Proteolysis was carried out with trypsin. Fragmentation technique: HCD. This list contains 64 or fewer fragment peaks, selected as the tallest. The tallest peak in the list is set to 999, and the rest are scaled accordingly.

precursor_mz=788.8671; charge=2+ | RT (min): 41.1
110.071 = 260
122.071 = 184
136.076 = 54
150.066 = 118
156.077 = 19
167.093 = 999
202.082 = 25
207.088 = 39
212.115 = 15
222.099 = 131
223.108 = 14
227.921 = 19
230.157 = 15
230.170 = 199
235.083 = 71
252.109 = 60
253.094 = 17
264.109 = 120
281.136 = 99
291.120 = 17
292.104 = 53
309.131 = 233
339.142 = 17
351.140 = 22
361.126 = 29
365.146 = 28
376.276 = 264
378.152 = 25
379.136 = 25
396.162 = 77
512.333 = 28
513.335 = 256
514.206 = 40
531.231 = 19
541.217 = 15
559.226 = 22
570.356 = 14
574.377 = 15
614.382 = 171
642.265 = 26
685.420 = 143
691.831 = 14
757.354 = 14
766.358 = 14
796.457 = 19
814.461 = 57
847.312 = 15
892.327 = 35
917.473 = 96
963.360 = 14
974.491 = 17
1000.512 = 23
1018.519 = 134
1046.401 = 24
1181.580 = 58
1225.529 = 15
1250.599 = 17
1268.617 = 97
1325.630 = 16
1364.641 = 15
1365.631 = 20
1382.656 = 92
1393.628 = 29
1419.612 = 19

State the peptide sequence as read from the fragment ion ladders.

The precursor is at m/z 788.8671, its charge is 2+, and its neutral mass is 1575.720 Da.

With water plus a proton (19.018) as the starting point, the y ladder from the C-terminus reads:
y1 376.276: +357.258 = K(+229.16)
y2 513.335: +137.059 = H
y3 614.382: +101.047 = T
y4 685.420: +71.038 = A
y5 814.461: +129.041 = E
y6 974.491: +160.030 = C(+57.02)
y(n) 1325.630: +351.139 = a gap (residues unknown)
Final y -> MH+: 251.10 = maybe H + N; order not shown

The b-ion series, read from the N-terminus, with a start of 1.007 (one proton):
b2 252.109: +251.102 = maybe H + N; order not shown
b3 339.142: +87.033 = S
b(n) 892.327: +553.185 = a gap (residues unknown)
b(n) 963.360: +71.033 = A
Spacing between the final b ion and MH+ minus water: 595.36 = a gap (residues unknown)

b 339.142 plus y 974.491 differs from the neutral mass plus two protons by 264.10 = maybe T + Y; order not shown

Sequence with mass gaps: [gap 251.102]S[gap 264.10]C(+57.02)EATHK(+229.16).

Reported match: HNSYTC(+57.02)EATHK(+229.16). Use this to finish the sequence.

The gap of 251.102 is HN, calculated 251.102.
The gap of 264.10 is YT, calculated 264.111.
The whole peptide comes to 1575.730 Da, against 1575.720 measured.

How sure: probable, 90%
Peak labels:
ion	m/z
y1	376.276
y2	513.335
y3	614.382
y4	685.420
y5	814.461
y6	974.491
y9	1325.630
b2	252.109
b3	339.142
b7	892.327
b8	963.360
y5-H2O	796.457
b2-NH3	235.083
b9-H2O	1046.401
int. NSY	365.146
imm. H	110.071
imm. Y	136.076
tag ion	230.170